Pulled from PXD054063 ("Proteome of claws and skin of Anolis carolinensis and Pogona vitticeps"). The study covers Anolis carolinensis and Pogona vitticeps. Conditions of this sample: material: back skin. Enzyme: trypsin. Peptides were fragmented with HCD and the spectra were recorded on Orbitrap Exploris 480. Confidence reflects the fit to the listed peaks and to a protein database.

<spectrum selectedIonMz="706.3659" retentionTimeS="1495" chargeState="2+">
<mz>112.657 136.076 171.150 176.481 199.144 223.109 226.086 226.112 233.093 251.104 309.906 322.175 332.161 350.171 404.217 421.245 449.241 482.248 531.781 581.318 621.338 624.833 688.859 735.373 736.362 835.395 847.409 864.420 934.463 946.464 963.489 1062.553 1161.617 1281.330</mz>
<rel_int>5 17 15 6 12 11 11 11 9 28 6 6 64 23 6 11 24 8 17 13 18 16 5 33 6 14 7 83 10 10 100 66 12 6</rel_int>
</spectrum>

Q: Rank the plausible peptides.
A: YSVVVENSSGSRK [0.99]

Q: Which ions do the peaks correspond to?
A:
immonium Y: 136.08
internal-VV-CO: 171.15
internal-VV: 199.14
a2: 223.11
b2-H2O: 233.09
b2: 251.10
a3: 322.18
b3-H2O: 332.16
b3: 350.17
a4: 421.25
b4: 449.24
y9^2+: 482.25
y10^2+: 531.78
y11^2+: 581.32
y6: 621.34
y12^2+: 624.83
y7: 735.37
y8: 864.42
y9-NH3: 946.46
y9: 963.49
y10: 1062.55
y11: 1161.62

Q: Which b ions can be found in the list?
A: b2, b3 and b4.

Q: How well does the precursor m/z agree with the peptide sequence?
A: The deviation from the calculated m/z of 706.3624 is +4.9 ppm.